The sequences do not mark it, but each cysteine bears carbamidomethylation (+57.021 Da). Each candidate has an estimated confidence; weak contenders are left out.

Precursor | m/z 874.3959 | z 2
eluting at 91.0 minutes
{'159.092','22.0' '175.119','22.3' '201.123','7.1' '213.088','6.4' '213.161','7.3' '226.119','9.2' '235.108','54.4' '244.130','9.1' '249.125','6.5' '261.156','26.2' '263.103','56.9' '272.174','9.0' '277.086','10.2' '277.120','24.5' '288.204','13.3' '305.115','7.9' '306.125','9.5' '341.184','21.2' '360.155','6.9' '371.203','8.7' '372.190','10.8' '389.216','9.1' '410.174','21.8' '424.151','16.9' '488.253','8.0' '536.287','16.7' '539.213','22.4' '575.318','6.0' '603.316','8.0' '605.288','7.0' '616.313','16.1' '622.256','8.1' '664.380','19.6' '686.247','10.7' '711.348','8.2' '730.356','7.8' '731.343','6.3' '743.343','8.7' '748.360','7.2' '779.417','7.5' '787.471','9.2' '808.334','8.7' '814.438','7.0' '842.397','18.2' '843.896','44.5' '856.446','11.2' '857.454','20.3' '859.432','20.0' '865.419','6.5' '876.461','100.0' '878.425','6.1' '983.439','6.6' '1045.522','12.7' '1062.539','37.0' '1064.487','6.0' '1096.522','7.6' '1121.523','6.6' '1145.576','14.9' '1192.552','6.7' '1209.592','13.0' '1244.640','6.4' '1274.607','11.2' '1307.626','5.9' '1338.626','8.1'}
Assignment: DFFEM[Oxidation]WPDKFQNK [very high]
Modifications: oxidation on M5; Chemical formula: C82H110N18O23S; Calculated monoisotopic mass: 1746.7712 Da; Error: +3.5 ppm; Bonds covered: 10 of 12; Source protein: Alpha-1,4 glucan phosphorylase (100144545, B2CMB5); Residues: 470-482; Species: Bombyx mori; Measured neutral mass: 1746.777 Da; Stretches of unproven order: D1-F2, N12-K13
Annotation: 876.461 = y7, 263.103 = b2, 235.108 = a2, 1062.539 = y8, 261.156 = y2, 277.120 = int(FE), 539.213 = b4, 159.092 = imm W, 410.174 = b3, 341.184 = int(PDK), 859.432 = y7-NH3, 664.380 = y5, 842.397 = precursor-CH4SO(2+), 536.287 = y4, 616.313 = int(PDKFQ), 1145.576 = y9-CH4SO, 1209.592 = y9, 1045.522 = y8-NH3, 372.190 = y3-NH3, 686.247 = b5, 277.086 = int(EM[Oxidation]), 244.130 = y2-NH3, 389.216 = y3, 743.343 = y11(2+), 371.203 = y3-H2O, 808.334 = b6-CH4SO, 711.348 = y11-CH4SO(2+), 1338.626 = y10, 622.256 = b5-CH4SO, 488.253 = int(PDKF), 730.356 = int(PDKFQN), 779.417 = y6, 605.288 = y9(2+), 1192.552 = y9-NH3, 249.125 = int(FE-CO), 213.088 = int(PD)

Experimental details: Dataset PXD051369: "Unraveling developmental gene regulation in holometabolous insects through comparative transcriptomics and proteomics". Organism(s): Bombyx mori. The proteins had been digested by trypsin. Spectra were acquired by HCD fragmentation; the instrument was Orbitrap Exploris 480.